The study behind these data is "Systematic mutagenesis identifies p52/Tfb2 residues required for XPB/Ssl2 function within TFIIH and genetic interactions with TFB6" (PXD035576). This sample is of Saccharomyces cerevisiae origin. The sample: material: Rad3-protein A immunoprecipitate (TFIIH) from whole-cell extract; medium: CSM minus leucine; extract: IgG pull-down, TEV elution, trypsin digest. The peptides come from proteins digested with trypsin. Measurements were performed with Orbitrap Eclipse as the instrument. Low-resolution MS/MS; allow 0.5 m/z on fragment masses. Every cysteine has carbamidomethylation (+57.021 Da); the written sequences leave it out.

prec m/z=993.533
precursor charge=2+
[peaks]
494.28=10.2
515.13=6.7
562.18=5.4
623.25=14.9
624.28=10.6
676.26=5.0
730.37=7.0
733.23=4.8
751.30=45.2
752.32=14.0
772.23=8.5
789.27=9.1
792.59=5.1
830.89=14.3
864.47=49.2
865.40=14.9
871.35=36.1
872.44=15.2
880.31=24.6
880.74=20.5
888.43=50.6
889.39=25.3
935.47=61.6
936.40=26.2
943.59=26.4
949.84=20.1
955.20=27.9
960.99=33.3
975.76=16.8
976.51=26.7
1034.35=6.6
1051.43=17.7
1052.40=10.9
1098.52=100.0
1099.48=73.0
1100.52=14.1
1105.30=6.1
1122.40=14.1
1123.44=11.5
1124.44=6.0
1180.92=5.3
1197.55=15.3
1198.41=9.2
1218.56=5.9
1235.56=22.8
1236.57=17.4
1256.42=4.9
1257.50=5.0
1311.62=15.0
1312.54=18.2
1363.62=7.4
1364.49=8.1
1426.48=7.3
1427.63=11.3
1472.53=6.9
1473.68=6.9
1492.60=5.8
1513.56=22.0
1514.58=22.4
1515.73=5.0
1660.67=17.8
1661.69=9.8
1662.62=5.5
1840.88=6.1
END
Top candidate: IIVFSDNVYALQEYALK
Probability correct: 0.99
Mods: none | Elemental formula: C94H144N20O27 | Explained intensity: 71% | From protein: General transcription and DNA repair factor IIH helicase/translocase subunit XPB/SSL2 (SSL2, Q00578) | Observed mass: 1985.051 Da | Residues whose order the peaks leave open: Y14-K17
Ion assignments:
y4: 494.28
y5: 623.25
y6: 751.30
y7: 864.47
y8: 935.47
y9: 1098.52
y10: 1197.55
y11: 1311.62
y12: 1426.48
y13: 1513.56
y14: 1660.67
y14++: 830.89
y15++: 880.31
b7: 789.27
b8: 888.43
b9: 1051.43
b10: 1122.40
b11: 1235.56
b12: 1363.62
b13: 1492.60
y6-H2O: 733.23
b7-NH3: 772.23
b9-NH3: 1034.35
b11-NH3: 1218.56
b8-NH3 or y15-H2O++: 871.35
y6 iso1: 752.32
y7 iso1: 865.40
b8 iso1: 889.39
y8 iso1: 936.40
b9 iso1: 1052.40
y9 iso1: 1099.48
b10 iso1: 1123.44
y10 iso1: 1198.41
b11 iso1: 1236.57
y13 iso1: 1514.58
y14 iso1: 1661.69